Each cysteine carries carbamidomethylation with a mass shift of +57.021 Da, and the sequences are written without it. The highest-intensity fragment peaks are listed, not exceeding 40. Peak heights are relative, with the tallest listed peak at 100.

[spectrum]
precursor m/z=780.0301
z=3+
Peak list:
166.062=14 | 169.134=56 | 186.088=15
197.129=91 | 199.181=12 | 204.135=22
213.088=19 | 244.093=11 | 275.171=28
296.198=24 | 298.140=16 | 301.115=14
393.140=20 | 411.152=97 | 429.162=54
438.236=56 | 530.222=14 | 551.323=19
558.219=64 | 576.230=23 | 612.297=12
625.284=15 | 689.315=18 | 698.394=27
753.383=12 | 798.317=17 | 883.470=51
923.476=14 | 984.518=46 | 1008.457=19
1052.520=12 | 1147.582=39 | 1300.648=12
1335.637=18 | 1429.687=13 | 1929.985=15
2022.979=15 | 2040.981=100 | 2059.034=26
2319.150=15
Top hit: [Gln->pyro-Glu]-QSETFIANEGMYTGQFIYAGK - almost certain
Mods: cyclisation to pyroglutamate on the N-terminus
Elemental formula: C106H152N24O34S
Calculated mass: 2337.0623 Da
Error: +2.6 ppm
Explained intensity: 52%
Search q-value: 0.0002
Peak annotations:
411.152,b4-18
558.219,b5-18
438.236,y4
429.162,b4
883.470,y8
984.518,y9
1147.582,y10
275.171,y3
698.394,y6
576.230,b5
204.135,y2
551.323,y5
689.315,b6
1335.637,y12
186.088,internal AN
301.115,internal NEG
244.093,internal NE

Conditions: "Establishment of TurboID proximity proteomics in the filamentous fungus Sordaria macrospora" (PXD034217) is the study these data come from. The sample was prepared from Sordaria macrospora. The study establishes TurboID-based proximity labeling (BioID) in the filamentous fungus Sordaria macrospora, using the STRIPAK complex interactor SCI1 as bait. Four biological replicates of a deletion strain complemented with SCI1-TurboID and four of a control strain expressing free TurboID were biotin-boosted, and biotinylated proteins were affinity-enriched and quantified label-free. Recorded for this sample: material: mycelium; medium: Sordaria Westergaard's medium with 50 nM biotin and 40 mg/L arginine; time: 4 days growth; treatment: biotin boost 10 µM, 30 min; extract: biotin affinity purification (Strep-Tactin). The protease used was trypsin. Note that the instrument was Q Exactive HF. The software merged each recognised isotope cluster into one peak at charge 1.